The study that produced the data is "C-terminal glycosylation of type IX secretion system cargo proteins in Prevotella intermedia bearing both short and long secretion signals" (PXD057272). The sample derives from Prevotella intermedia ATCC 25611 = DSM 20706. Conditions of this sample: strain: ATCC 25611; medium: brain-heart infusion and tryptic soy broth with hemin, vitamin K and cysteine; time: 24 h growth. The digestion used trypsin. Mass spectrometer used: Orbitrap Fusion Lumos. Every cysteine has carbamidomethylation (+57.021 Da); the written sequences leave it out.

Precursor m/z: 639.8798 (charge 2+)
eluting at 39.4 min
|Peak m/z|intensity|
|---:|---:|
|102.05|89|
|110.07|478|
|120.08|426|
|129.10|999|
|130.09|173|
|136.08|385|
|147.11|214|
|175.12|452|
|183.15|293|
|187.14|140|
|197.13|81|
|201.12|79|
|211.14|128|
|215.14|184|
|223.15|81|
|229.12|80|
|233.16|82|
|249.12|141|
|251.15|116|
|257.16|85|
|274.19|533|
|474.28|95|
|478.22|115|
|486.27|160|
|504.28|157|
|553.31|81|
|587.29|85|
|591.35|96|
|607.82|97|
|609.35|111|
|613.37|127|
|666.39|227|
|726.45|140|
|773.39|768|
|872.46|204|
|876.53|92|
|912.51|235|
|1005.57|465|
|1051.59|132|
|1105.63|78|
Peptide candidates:
* (+26)-ALRGELPLEVR (0.85)
* other (0.15)
Modified residues: an acetaldehyde adduct on the N-terminus; Mass error: -0.4 ppm; Backbone bonds with an ion: 8 of 10; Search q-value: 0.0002; Measured neutral mass: 1277.745 Da; Order taken from the database: G4-E5, P7-L8
Peak assignments: 175.12: y(1); 274.19: y(2); 613.37: y(5); 726.45: y(6); 912.51: y(8); 591.35: y(10)++; 211.14: b(2); 553.31: b(5); 666.39: b(6); 876.53: b(8); 1005.57: b(9); 257.16: y(2)-NH3; 1051.59: y(9)-NH3; 183.15: a(2); 102.05: imm. E